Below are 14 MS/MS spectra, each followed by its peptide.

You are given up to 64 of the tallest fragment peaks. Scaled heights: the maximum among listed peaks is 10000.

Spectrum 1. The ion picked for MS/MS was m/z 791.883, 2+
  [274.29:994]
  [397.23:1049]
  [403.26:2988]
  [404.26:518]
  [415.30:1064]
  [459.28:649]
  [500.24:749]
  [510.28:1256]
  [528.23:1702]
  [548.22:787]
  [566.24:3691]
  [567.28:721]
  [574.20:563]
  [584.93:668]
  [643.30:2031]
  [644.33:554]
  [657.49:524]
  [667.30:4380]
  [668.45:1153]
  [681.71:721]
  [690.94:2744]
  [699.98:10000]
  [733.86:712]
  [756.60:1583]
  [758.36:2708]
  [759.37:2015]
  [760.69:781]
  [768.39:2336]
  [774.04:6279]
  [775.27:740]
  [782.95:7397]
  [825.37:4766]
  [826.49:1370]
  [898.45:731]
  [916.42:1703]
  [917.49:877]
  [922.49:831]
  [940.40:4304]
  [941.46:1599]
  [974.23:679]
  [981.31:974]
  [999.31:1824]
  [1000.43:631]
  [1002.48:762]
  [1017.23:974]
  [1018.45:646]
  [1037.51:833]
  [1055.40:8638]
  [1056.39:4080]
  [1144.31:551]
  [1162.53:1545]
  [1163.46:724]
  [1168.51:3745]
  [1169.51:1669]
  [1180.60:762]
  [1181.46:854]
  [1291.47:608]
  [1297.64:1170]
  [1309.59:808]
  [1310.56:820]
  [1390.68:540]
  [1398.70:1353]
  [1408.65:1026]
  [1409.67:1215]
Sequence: AITELDDGTTYEVR, near certain, 99%
Monoisotopic mass: 1581.7522 Da
Cleavages seen: 13 of 13
Peaks accounted for: 274.29 (y2), 397.23 (b4-H2O), 403.26 (y3), 404.26 (y3 isotope), 415.30 (b4), 500.24 (a5), 510.28 (b5-H2O), 528.23 (b5), 548.22 (y4-H2O), 566.24 (y4), 567.28 (y4 isotope), 584.93 (y10++), 643.30 (b6), 644.33 (b6 isotope), 667.30 (y5), 668.45 (y5 isotope), 690.94 (y12-H2O++), 699.98 (y12++), 756.60 (y13++), 758.36 (b7), 768.39 (y6), 782.95 (precursor-H2O++), 825.37 (y7), 826.49 (y7 isotope), 898.45 (b9-H2O), 916.42 (b9), 917.49 (b9 isotope), 922.49 (y8-H2O), 940.40 (y8), 941.46 (y8 isotope), 1037.51 (y9-H2O), 1055.40 (y9), 1056.39 (y9 isotope), 1162.53 (b11-H2O), 1163.46 (b11-H2O isotope), 1168.51 (y10), 1169.51 (y10 isotope), 1180.60 (b11), 1291.47 (b12-H2O), 1297.64 (y11), 1309.59 (b12), 1310.56 (b12 isotope), 1390.68 (b13-H2O), 1398.70 (y12), 1408.65 (b13)

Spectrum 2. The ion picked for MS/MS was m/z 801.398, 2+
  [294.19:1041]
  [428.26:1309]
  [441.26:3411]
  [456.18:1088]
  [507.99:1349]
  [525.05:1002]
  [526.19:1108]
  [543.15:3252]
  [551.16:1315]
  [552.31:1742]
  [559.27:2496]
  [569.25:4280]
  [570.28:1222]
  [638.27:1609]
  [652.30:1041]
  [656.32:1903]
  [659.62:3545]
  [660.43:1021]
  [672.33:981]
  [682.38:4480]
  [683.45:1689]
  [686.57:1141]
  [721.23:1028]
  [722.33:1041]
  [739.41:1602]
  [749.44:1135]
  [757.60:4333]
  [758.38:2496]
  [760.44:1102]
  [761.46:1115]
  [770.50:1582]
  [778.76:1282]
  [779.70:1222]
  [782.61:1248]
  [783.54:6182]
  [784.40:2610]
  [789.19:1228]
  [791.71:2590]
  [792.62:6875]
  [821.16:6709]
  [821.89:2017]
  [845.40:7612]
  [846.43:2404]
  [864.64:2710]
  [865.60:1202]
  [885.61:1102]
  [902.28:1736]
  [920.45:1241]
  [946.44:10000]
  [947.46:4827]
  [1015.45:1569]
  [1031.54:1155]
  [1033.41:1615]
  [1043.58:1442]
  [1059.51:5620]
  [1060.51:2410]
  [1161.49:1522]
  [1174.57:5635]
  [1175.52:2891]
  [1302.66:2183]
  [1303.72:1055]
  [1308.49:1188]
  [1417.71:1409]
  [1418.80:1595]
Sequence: SPDQDLTYLQFFK, near certain, 99%
Monoisotopic mass: 1600.7773 Da
Cleavages seen: 10 of 12
Peaks accounted for: 294.19 (y2), 428.26 (b4), 441.26 (y3), 526.19 (b5-NH3), 543.15 (b5), 569.25 (y4), 570.28 (y4 isotope), 638.27 (b6-H2O), 656.32 (b6), 682.38 (y5), 683.45 (y5 isotope), 792.62 (precursor-H2O++), 845.40 (y6), 846.43 (y6 isotope), 902.28 (b8-H2O), 920.45 (b8), 946.44 (y7), 947.46 (y7 isotope), 1015.45 (b9-H2O), 1033.41 (b9), 1059.51 (y8), 1060.51 (y8 isotope), 1161.49 (b10), 1174.57 (y9), 1175.52 (y9 isotope), 1302.66 (y10), 1303.72 (y10 isotope), 1308.49 (b11), 1417.71 (y11)

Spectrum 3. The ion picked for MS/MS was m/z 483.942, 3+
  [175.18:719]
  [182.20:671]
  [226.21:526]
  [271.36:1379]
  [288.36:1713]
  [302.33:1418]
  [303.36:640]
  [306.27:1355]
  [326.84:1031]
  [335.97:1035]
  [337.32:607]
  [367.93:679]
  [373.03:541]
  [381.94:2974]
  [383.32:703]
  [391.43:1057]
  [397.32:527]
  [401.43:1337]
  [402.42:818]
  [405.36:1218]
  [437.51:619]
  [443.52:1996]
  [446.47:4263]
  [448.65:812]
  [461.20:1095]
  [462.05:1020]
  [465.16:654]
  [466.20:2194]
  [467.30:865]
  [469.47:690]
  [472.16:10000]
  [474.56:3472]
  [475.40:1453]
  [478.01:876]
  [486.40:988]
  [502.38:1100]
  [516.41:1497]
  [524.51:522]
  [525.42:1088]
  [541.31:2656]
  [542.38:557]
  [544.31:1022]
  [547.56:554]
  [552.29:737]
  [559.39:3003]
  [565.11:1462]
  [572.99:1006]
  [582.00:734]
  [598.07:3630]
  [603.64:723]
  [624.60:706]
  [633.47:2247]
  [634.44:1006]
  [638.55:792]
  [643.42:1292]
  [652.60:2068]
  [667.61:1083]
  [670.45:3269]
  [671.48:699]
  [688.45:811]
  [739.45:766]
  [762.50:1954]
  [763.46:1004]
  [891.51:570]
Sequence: KPLFFEEGTILR, near certain, 99%
Monoisotopic mass: 1448.8028 Da
Cleavages seen: 9 of 11
Peaks accounted for: 175.18 (y1), 226.21 (b2), 288.36 (y2), 335.97 (y6-H2O++), 381.94 (b6++), 383.32 (y3-H2O), 401.43 (y3), 446.47 (b7++), 474.56 (b8++ or y8-NH3++), 478.01 (precursor-H2O+++), 486.40 (b4), 502.38 (y4), 516.41 (b9-H2O++), 525.42 (b9++), 559.39 (y5), 572.99 (b10-H2O++), 582.00 (b10++), 633.47 (b5), 634.44 (b5 isotope), 638.55 (b11++), 652.60 (y11-H2O++), 688.45 (y6), 762.50 (b6), 763.46 (b6 isotope), 891.51 (b7)

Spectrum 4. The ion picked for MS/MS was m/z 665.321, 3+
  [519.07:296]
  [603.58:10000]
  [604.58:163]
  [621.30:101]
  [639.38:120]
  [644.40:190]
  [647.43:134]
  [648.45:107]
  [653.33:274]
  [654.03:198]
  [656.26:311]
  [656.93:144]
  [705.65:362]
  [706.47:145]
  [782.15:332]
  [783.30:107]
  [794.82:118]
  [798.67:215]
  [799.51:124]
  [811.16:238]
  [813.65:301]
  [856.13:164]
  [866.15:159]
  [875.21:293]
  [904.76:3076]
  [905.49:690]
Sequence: GEPDWGGLDDLLHDLDVK, very likely, 90%
Monoisotopic mass: 1992.9429 Da
Cleavages seen: 4 of 17
Peaks accounted for: 603.58 (y16+++), 705.65 (y13++), 798.67 (y14++), 875.21 (b16++), 904.76 (y16++)

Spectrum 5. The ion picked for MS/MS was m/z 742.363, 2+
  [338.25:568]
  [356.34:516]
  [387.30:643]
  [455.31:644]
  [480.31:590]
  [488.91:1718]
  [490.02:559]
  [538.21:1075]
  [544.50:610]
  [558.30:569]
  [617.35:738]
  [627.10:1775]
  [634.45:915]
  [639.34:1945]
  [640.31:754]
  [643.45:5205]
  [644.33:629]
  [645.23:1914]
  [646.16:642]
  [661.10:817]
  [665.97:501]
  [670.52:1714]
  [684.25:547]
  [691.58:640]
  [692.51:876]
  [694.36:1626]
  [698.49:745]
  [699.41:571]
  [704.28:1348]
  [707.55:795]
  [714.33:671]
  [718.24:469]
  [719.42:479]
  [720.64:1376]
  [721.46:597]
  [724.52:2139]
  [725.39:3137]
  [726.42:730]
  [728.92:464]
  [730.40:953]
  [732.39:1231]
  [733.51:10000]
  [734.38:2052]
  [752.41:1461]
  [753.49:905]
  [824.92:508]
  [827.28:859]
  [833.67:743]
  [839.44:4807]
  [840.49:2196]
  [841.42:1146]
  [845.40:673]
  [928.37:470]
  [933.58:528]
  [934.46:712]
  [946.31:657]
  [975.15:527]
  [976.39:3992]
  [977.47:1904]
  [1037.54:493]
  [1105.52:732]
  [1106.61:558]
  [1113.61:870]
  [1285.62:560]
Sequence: SGSFEHSLTTVYR, near certain, 99%
Monoisotopic mass: 1482.7103 Da
Cleavages seen: 8 of 12
Peaks accounted for: 338.25 (y2), 488.91 (y8++), 538.21 (y4), 627.10 (y10++ or b6-H2O), 639.34 (y5), 640.31 (y5 isotope), 645.23 (b6), 646.16 (b6 isotope), 670.52 (y11++), 704.28 (a7), 714.33 (b7-H2O), 732.39 (b7), 733.51 (precursor-H2O++), 752.41 (y6), 753.49 (y6 isotope), 827.28 (b8-H2O), 839.44 (y7), 840.49 (y7 isotope), 845.40 (b8), 928.37 (b9-H2O), 946.31 (b9), 976.39 (y8), 977.47 (y8 isotope), 1105.52 (y9), 1106.61 (y9 isotope)

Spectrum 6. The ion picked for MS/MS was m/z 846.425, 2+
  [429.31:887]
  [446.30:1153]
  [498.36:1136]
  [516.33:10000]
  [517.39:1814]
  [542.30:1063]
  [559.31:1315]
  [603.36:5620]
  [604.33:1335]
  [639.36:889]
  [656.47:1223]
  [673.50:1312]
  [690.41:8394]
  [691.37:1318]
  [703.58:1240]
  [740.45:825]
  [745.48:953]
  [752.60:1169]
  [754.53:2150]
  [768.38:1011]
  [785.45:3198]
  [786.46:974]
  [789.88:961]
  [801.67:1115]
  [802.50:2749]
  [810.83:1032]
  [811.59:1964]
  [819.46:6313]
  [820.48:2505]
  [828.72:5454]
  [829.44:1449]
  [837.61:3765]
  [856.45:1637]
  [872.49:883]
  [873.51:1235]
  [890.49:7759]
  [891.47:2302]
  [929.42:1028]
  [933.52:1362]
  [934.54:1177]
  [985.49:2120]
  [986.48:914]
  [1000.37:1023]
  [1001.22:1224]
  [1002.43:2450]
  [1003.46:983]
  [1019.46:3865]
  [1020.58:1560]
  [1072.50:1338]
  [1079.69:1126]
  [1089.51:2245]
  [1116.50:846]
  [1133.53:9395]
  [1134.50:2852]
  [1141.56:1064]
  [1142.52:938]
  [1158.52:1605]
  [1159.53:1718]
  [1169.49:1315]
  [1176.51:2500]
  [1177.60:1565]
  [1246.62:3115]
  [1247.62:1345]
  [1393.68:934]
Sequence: LANFLNEAESSPLMR, near certain, 99%
Monoisotopic mass: 1690.8349 Da
Cleavages seen: 11 of 14
Peaks accounted for: 429.31 (b4-NH3), 446.30 (b4), 498.36 (y4-H2O), 516.33 (y4), 517.39 (y4 isotope), 542.30 (b5-NH3), 559.31 (b5), 603.36 (y5), 604.33 (y5 isotope), 673.50 (b6), 690.41 (y6), 691.37 (y6 isotope), 754.53 (y13++), 785.45 (b7-NH3), 786.46 (b7-NH3 isotope), 789.88 (y14++), 802.50 (b7), 819.46 (y7), 820.48 (y7 isotope), 837.61 (precursor-H2O++), 856.45 (b8-NH3), 872.49 (y8-H2O), 873.51 (b8), 890.49 (y8), 891.47 (y8 isotope), 985.49 (b9-NH3), 986.48 (b9-NH3 isotope), 1002.43 (b9 or y9-NH3), 1019.46 (y9), 1020.58 (y9 isotope), 1072.50 (b10-NH3), 1089.51 (b10), 1116.50 (y10-NH3), 1133.53 (y10), 1134.50 (y10 isotope), 1158.52 (b11-H2O), 1159.53 (b11-NH3), 1176.51 (b11), 1177.60 (b11 isotope), 1246.62 (y11), 1247.62 (y11 isotope), 1393.68 (y12)

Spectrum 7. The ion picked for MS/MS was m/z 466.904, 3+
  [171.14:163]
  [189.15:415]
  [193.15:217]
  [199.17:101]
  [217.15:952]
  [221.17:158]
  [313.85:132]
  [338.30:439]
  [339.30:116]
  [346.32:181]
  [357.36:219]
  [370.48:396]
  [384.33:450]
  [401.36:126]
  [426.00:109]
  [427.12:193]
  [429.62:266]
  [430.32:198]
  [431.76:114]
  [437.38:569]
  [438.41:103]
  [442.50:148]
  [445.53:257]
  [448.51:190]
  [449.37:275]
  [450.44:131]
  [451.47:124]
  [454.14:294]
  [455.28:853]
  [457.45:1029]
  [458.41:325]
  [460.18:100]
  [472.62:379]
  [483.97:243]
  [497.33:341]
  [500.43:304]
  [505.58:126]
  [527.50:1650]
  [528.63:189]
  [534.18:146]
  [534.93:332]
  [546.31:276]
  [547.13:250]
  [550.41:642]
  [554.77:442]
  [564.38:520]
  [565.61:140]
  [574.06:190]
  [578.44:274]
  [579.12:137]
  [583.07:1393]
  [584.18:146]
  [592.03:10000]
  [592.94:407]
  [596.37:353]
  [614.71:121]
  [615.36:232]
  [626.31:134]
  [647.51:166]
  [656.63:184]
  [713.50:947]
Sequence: SEESNILNHLSR, near certain, 99%
Monoisotopic mass: 1397.6899 Da
Cleavages seen: 4 of 11
Peaks accounted for: 189.15 (a2), 217.15 (b2), 370.48 (y6++), 483.97 (y8++), 527.50 (y9++), 583.07 (y10-H2O++), 592.03 (y10++)

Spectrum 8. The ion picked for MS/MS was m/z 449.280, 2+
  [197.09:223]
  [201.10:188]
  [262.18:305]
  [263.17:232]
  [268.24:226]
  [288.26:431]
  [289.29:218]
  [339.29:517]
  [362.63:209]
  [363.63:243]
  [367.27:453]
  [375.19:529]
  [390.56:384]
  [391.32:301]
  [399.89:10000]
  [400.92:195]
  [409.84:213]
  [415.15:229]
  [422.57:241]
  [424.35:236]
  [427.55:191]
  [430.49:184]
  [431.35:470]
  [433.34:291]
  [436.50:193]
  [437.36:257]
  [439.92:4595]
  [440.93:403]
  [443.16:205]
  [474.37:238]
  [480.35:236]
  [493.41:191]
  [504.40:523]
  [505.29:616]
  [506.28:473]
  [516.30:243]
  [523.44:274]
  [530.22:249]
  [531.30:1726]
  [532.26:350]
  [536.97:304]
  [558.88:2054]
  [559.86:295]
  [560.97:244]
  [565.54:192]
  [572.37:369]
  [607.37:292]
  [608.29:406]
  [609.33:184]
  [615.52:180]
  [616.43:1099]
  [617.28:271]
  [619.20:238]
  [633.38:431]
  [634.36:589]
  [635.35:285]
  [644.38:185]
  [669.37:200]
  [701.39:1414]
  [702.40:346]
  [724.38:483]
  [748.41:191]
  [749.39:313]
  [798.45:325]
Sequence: VPGLGVSIR, near certain, 99%
Monoisotopic mass: 896.5444 Da
Cleavages seen: 6 of 8
Peaks accounted for: 197.09 (b2), 288.26 (y2), 367.27 (b4), 375.19 (y3), 399.89 (y8++), 424.35 (b5), 439.92 (precursor-H2O++), 474.37 (y4), 505.29 (b6-H2O), 523.44 (b6), 531.30 (y5), 532.26 (y5 isotope), 701.39 (y7), 702.40 (y7 isotope), 798.45 (y8)

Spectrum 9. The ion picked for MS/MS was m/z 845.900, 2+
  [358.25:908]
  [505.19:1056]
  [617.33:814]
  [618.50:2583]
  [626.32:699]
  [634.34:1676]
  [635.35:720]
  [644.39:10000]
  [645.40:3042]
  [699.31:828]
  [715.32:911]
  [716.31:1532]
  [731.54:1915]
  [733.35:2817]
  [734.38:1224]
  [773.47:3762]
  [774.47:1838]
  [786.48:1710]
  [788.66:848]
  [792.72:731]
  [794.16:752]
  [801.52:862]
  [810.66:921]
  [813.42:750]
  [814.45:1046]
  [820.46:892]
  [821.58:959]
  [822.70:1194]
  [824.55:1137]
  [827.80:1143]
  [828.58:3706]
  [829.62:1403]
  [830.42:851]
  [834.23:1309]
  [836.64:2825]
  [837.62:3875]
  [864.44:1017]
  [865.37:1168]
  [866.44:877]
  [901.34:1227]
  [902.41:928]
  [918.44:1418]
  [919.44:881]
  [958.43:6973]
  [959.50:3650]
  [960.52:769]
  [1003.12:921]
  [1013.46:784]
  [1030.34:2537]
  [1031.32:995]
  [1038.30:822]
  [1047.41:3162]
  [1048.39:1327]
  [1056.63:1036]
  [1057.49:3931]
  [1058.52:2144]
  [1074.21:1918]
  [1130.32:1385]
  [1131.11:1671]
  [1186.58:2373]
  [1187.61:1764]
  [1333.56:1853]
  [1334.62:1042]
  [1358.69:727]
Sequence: NDQFEVNAEPTLGEK, near certain, 99%
Monoisotopic mass: 1689.7846 Da
Cleavages seen: 8 of 14
Peaks accounted for: 358.25 (b3), 505.19 (b4), 617.33 (b5-NH3), 626.32 (y6-H2O), 634.34 (b5), 635.35 (b5 isotope), 644.39 (y6), 645.40 (y6 isotope), 715.32 (b6-H2O), 716.31 (b6-NH3), 731.54 (y13++), 733.35 (b6), 734.38 (b6 isotope), 773.47 (y7), 774.47 (y7 isotope), 901.34 (b8-NH3), 918.44 (b8), 919.44 (b8 isotope), 958.43 (y9), 959.50 (y9 isotope), 1030.34 (b9-NH3), 1031.32 (b9-NH3 isotope), 1047.41 (b9), 1048.39 (b9 isotope), 1057.49 (y10), 1058.52 (y10 isotope), 1186.58 (y11), 1187.61 (y11 isotope), 1333.56 (y12), 1334.62 (y12 isotope), 1358.69 (b12)

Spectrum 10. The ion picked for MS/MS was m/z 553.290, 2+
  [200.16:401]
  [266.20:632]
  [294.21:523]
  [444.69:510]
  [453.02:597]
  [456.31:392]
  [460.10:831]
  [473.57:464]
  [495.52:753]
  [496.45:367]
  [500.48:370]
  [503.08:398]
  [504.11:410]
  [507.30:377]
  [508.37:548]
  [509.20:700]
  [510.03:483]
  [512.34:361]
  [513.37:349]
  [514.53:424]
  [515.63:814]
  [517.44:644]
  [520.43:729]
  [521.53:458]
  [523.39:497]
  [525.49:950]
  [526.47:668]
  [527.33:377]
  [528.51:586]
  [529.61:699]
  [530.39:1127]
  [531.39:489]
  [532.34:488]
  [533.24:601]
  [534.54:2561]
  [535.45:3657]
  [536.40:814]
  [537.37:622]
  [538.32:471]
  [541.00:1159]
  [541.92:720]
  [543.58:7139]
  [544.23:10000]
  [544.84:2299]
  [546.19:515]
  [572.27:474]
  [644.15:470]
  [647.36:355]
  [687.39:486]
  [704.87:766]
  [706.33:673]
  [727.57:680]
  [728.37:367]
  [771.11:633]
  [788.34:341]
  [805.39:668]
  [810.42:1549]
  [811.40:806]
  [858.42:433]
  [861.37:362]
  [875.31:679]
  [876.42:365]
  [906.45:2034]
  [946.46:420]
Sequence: AQTVDTEITK, near certain, 99%
Monoisotopic mass: 1104.5663 Da
Cleavages seen: 4 of 9
Peaks accounted for: 200.16 (b2), 544.23 (precursor-H2O++), 706.33 (y6), 788.34 (y7-NH3), 805.39 (y7), 858.42 (b8), 906.45 (y8)

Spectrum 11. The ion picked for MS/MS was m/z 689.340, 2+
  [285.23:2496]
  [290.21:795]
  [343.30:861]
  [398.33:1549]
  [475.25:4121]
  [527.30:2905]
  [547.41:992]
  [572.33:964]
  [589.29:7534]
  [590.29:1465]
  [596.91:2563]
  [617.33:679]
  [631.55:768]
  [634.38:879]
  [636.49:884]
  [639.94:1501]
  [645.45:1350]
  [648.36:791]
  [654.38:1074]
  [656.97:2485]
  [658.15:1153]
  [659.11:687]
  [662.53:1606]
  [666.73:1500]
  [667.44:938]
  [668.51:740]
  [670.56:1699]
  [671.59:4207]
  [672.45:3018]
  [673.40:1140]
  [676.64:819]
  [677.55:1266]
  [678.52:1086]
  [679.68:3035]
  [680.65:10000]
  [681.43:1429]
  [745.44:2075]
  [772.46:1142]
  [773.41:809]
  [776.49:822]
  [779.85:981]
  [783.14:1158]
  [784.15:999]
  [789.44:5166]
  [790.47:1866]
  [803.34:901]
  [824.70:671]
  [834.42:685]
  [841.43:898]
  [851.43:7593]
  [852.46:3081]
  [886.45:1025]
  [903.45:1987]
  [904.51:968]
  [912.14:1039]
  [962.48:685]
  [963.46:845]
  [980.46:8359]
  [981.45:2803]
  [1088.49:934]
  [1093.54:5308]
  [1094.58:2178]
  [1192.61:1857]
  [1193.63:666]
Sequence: GQVIEYVNGQDR, near certain, 99%
Monoisotopic mass: 1376.6684 Da
Cleavages seen: 7 of 11
Peaks accounted for: 285.23 (b3), 290.21 (y2), 398.33 (b4), 475.25 (y4), 527.30 (b5), 547.41 (y9++), 589.29 (y5), 590.29 (y5 isotope), 596.91 (y10++), 680.65 (precursor-H2O++), 772.46 (b7-NH3), 789.44 (b7), 790.47 (b7 isotope), 834.42 (y7-NH3), 851.43 (y7), 852.46 (y7 isotope), 886.45 (b8-NH3), 903.45 (b8), 904.51 (b8 isotope), 962.48 (y8-H2O), 963.46 (y8-NH3), 980.46 (y8), 981.45 (y8 isotope), 1088.49 (b10), 1093.54 (y9), 1094.58 (y9 isotope), 1192.61 (y10), 1193.63 (y10 isotope)

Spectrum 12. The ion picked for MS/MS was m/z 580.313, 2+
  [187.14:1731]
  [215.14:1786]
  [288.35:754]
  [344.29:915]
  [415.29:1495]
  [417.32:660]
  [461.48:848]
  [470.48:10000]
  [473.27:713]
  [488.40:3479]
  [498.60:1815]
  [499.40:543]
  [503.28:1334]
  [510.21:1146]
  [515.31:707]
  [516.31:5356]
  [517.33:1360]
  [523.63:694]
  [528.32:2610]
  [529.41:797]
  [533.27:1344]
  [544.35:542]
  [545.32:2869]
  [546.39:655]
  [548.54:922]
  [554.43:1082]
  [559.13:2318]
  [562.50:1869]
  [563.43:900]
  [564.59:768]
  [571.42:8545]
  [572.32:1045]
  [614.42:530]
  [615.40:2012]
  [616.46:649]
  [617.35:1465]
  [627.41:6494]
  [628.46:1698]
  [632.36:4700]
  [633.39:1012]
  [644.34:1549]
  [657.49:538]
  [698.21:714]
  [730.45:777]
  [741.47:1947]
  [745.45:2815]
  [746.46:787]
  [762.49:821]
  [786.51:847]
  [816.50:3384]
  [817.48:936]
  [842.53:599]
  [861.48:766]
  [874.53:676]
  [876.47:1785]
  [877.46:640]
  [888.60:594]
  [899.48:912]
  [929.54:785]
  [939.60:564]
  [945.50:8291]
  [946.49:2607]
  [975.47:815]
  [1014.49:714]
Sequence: TLEAIEELNK, near certain, 99%
Monoisotopic mass: 1158.6132 Da
Cleavages seen: 7 of 9
Peaks accounted for: 187.14 (a2), 215.14 (b2), 344.29 (b3), 415.29 (b4), 473.27 (y8++), 503.28 (y4), 528.32 (b5), 529.41 (b5 isotope), 571.42 (precursor-H2O++), 614.42 (y5-H2O), 632.36 (y5), 633.39 (y5 isotope), 657.49 (b6), 745.45 (y6), 746.46 (y6 isotope), 786.51 (b7), 816.50 (y7), 817.48 (y7 isotope), 899.48 (b8), 945.50 (y8), 946.49 (y8 isotope)

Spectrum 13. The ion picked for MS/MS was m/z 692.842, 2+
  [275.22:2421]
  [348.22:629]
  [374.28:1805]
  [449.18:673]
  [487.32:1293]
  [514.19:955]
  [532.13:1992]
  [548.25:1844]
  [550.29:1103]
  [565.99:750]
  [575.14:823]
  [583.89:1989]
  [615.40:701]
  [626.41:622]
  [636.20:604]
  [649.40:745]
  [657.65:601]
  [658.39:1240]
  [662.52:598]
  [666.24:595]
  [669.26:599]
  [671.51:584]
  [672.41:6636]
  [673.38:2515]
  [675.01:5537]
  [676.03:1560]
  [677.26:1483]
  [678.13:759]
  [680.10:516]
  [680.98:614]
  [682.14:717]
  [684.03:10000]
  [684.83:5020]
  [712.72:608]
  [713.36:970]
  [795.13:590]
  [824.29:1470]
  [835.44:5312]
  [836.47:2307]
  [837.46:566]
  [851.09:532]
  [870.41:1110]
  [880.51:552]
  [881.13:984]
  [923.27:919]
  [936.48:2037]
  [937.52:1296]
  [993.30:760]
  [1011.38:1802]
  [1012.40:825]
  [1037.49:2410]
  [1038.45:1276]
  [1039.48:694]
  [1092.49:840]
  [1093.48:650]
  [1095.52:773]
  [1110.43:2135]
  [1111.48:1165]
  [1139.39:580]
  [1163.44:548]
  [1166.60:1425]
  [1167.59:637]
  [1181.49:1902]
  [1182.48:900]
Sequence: SMETTYGQIVAGK, near certain, 99%
Monoisotopic mass: 1383.6704 Da
Cleavages seen: 11 of 12
Peaks accounted for: 275.22 (y3), 348.22 (b3), 374.28 (y4), 449.18 (b4), 487.32 (y5), 532.13 (b5-H2O), 550.29 (b5), 583.89 (y11++), 615.40 (y6), 649.40 (y12++), 672.41 (y7), 673.38 (y7 isotope), 684.03 (precursor-H2O++), 713.36 (b6), 835.44 (y8), 836.47 (y8 isotope), 936.48 (y9), 937.52 (y9 isotope), 1011.38 (b9), 1012.40 (b9 isotope), 1037.49 (y10), 1038.45 (y10 isotope), 1092.49 (b10-H2O), 1110.43 (b10), 1111.48 (b10 isotope), 1163.44 (b11-H2O), 1166.60 (y11), 1167.59 (y11 isotope), 1181.49 (b11), 1182.48 (b11 isotope)

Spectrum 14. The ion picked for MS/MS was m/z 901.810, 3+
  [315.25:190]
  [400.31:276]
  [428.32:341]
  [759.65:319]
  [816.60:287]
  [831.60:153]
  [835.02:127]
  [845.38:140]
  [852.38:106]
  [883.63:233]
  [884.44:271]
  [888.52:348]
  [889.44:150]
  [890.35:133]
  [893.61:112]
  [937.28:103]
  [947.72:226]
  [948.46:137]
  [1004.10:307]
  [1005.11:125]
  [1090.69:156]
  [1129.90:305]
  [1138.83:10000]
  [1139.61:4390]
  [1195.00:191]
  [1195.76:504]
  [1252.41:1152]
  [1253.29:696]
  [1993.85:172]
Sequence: SLNIPTAIVYGENDKSIGPASTTNLK, very likely, 90%
Monoisotopic mass: 2702.4127 Da
Cleavages seen: 8 of 25
Peaks accounted for: 315.25 (b3), 400.31 (a4), 428.32 (b4), 759.65 (y22+++), 816.60 (y16++), 831.60 (y8), 888.52 (y9), 889.44 (y9 isotope), 947.72 (y18++), 1004.10 (y19++), 1138.83 (y22++), 1252.41 (y24++)

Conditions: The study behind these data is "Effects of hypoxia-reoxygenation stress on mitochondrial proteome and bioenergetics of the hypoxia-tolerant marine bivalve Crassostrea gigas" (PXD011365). Organism: Magallana gigas. Proteins were subjected to digestion with trypsin. Fragment m/z values are accurate only to about 0.5.